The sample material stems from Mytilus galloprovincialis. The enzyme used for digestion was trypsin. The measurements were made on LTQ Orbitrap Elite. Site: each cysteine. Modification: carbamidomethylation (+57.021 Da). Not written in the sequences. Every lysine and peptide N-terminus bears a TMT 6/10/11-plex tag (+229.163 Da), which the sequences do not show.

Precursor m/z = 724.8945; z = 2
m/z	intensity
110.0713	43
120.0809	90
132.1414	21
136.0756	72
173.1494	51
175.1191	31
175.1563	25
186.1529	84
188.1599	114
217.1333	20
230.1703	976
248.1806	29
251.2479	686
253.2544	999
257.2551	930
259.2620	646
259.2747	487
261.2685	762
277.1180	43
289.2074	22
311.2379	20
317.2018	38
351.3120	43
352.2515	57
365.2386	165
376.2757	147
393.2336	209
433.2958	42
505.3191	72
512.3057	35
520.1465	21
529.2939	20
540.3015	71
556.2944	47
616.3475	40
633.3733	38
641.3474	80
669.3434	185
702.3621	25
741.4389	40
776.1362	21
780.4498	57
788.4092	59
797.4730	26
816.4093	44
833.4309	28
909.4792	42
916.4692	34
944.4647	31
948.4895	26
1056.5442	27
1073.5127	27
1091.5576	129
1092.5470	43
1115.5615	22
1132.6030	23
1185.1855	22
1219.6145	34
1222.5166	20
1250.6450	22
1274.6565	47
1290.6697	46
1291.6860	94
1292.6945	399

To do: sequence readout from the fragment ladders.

With m/z 724.8945 and charge 2+, the precursor has a neutral mass of 1447.774 Da.

y ions read from the C-terminal end; the starting point is water plus a proton (19.018):
y1 376.2757: +357.2579 = K(+229.16)
y2 505.3191: +129.0434 = E
y3 633.3733: +128.0542 = Q
y4 780.4498: +147.0765 = F
y5 909.4792: +129.0294 = E
y6 1056.5442: +147.0650 = F
Step from the final y ion to the whole peptide (MH+): 392.24 = Y with the terminal +229.16

b series, N-terminal end first, starting from the mass of a proton (1.007):
b1 393.2336: +392.2263 = Y with the terminal +229.16
b2 540.3015: +147.0679 = F
b3 669.3434: +129.0419 = E
b4 816.4093: +147.0659 = F
b5 944.4647: +128.0554 = Q
b6 1073.5127: +129.0480 = E
Delta mass, final b ion to full peptide (MH+ minus water): 357.26 = K(+229.16)

YFEFQEK, calculated mass 1447.775 Da, is the peptide that was matched.

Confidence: 99%
Peak labels: 376.2757 [y1] | 505.3191 [y2] | 633.3733 [y3] | 780.4498 [y4] | 909.4792 [y5] | 1056.5442 [y6] | 393.2336 [b1] | 540.3015 [b2] | 669.3434 [b3] | 816.4093 [b4] | 944.4647 [b5] | 1073.5127 [b6] | 616.3475 [y3-NH3] | 365.2386 [a1] | 512.3057 [a2] | 641.3474 [a3] | 916.4692 [a5] | 120.0809 [imm F] | 136.0756 [imm Y] | 230.1703 [intact tag]